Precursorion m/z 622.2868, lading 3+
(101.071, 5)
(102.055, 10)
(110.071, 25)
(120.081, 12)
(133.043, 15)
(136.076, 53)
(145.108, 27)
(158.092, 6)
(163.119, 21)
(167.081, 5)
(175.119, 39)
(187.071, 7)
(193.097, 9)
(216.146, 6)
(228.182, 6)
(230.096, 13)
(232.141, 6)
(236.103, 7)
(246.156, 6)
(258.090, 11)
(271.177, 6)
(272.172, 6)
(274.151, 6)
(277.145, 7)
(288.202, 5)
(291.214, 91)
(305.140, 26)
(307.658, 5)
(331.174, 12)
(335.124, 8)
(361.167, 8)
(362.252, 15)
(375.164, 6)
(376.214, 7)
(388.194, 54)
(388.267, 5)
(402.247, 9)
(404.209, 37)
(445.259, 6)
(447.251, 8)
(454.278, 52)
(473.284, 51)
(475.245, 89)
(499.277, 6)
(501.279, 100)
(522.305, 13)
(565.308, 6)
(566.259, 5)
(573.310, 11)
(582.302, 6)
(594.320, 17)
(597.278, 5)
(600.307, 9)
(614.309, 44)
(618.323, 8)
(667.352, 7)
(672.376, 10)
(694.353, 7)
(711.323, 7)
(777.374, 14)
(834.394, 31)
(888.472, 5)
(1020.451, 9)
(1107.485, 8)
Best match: (+144.10)-ADGIPC(+57.02)SGEGYC(+57.02)YK(+144.10)
Est. probability: 99%
Modified residues: an iTRAQ 4-plex tag on the N-terminus, carbamidomethylation on C6, carbamidomethylation on C12 and an iTRAQ 4-plex tag on K14
Elemental formula: C74[13C]6H121N19[15N]2O26S2
Calculated mass: 1863.8375 Da
Backbone bonds with an ion: 11 of 13
Observed mass: 1863.839 Da
Peak assignments: [(291.214, "y1+"), (454.278, "y2+"), (614.309, "y3+"), (307.658, "y3++"), (777.374, "y4+"), (834.394, "y5+"), (1020.451, "y7+"), (1107.485, "y8+"), (216.146, "b1+"), (331.174, "b2+"), (388.194, "b3+"), (501.279, "b4+"), (597.278, "y3-NH3+"), (473.284, "a4+"), (187.071, "internal GE"), (230.096, "internal PC(+57.02)-CO"), (258.090, "internal PC(+57.02)"), (102.055, "Imm-E"), (133.043, "Imm-C(cam)"), (136.076, "Imm-Y"), (145.108, "tag ion")]

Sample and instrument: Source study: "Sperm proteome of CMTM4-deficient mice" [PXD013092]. The sample under study is from Mus musculus. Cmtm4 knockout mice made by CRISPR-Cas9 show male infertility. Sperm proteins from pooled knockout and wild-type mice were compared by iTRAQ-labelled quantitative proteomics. Recorded for this sample: material: sperm; itraq mix: Cmtm4 knockout and wild type. Digestion: trypsin. Acquired on Q Exactive.